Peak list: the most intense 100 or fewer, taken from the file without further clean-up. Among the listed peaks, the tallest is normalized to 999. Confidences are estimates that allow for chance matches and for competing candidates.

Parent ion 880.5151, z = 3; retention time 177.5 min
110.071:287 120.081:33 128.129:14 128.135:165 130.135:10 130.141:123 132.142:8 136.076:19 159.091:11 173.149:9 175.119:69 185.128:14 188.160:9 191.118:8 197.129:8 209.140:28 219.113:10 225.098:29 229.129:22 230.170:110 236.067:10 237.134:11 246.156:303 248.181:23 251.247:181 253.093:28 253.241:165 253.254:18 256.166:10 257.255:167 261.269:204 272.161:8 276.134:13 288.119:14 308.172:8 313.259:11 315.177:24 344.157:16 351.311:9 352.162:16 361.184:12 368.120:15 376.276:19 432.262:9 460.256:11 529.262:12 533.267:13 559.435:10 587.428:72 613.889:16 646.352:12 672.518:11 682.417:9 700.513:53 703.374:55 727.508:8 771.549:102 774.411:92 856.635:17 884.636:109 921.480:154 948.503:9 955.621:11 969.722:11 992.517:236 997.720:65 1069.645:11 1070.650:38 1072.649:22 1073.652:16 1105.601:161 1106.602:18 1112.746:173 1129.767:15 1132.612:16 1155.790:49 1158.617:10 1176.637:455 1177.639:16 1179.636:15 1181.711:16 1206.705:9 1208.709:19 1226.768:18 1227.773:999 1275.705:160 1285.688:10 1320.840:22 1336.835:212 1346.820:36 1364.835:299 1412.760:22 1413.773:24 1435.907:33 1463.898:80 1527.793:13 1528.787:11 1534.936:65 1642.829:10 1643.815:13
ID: (tmt)-K(tmt)IALLDDHVALAFAGLTADAR
Est. probability: 99%
Close rivals: nothing close
Mods: a TMT 6/10/11-plex tag on the N-terminus and a TMT 6/10/11-plex tag on K1; Chemical formula: C114[13C]8H201N29[15N]2O33; Precursor mass error: +0.9 ppm; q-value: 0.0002; Precursor neutral mass: 2638.523 Da; Stretches of unproven order: T17-A18
Annotated peaks:
1227.773	b7
1176.637	y12
246.156	y2
1364.835	b8
110.071	imm H
992.517	y10
1336.835	a8
1112.746	b6
128.135	tag reporter
1105.601	y11
1275.705	y13
921.480	y9
130.141	tag reporter
230.170	intact tag
884.636	b4
771.549	b3
774.411	y8
1463.898	b9
587.428	b1
175.119	y1
997.720	b5
1534.936	b10
703.374	y7
700.513	b2
1346.820	b8-H2O
120.081	imm F
1435.907	a9
225.098	int DH-CO
253.093	int DH
209.140	int HV-CO
1413.773	y14 isotope
229.129	y2-NH3
1412.760	y14
1106.602	y11 isotope
856.635	a4
344.157	y3-NH3
352.162	int DHV
1177.639	y12 isotope
368.120	int DDH
185.128	int IA
128.129	tag reporter
288.119	int TAD
1527.793	y15
276.134	int FAG
533.267	y5
361.184	y3
646.352	y6
969.722	a5
1528.787	y15 isotope
237.134	int HV
672.518	a2
256.166	int ALA
219.113	int AF
130.135	tag reporter
1158.617	y12-H2O
1642.829	y16
559.435	a1
272.161	int GLT
308.172	int HVA
191.118	int AF-CO

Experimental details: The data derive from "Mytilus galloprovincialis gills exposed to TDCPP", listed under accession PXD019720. The biological source of the sample is Mytilus galloprovincialis. Sample details: run type: fraction series; material: gills; mixed conditions: control, solvent control (acetone) and TDCPP 10 µg/L at 7 and 28 days; extract: high pH reversed-phase peptide fraction; fraction: fraction 7. enzyme=trypsin. The mass spectrometer used for acquisition was LTQ Orbitrap Elite.